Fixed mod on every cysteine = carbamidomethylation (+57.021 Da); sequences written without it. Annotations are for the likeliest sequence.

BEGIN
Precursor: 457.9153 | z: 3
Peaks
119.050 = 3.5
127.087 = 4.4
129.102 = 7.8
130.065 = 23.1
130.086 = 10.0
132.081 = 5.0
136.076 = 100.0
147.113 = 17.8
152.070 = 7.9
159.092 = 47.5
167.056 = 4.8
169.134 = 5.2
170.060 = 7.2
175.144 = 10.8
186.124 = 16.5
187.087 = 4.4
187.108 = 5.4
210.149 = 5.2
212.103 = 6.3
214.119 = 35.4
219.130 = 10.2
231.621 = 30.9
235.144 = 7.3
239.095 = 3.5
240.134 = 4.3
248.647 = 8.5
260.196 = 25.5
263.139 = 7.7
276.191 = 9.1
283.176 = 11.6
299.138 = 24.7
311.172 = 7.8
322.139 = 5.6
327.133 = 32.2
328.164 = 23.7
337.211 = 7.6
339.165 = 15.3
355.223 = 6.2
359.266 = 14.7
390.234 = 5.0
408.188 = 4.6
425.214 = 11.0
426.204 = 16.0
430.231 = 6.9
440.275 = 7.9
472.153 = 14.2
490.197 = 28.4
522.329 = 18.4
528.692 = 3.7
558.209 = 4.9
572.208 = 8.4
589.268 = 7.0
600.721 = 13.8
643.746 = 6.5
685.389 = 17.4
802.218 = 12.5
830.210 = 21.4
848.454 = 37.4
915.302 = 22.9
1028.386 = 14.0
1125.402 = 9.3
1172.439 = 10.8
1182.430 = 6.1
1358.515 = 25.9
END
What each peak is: 147.113 [y1+] | 260.196 [y2+] | 359.266 [y3+] | 522.329 [y4+] | 685.389 [y5+] | 848.454 [y6+] | 214.119 [b2+] | 328.164 [b3+] | 425.214 [b4+] | 129.102 [y1-H2O+] | 130.086 [y1-NH3+] | 408.188 [b4-NH3+] | 186.124 [a2+] | 311.172 [int VNP] | 426.204 [int VYY] | 490.197 [int YYY] | 589.268 [int VYYY] | 136.076 [Imm-Y]
Match: NVNPVYYYVIK
Match confidence: 99%
PTMs: none
Molecular formula: C67H98N14O17
Calculated mass: 1370.7234 Da
Precursor mass error: +0.5 ppm
Matched intensity: 43%
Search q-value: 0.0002
Species: Flavobacterium johnsoniae
Residues whose order the peaks leave open: N1-V2

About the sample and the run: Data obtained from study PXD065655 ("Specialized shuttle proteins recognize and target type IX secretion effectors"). The material is from Flavobacterium johnsoniae. Sample details: strain: CJ1827 (streptomycin-resistant derivative of ATCC 17061); material: cell lysate; medium: Casitone Yeast Extract (CYE); extract: anti-GFP co-immunoprecipitation after DSSO cross-linking. The enzyme used for digestion was trypsin. Acquisition instrument: Q Exactive Plus. Where isotope peaks gave a fragment's charge, it was converted to its singly charged m/z.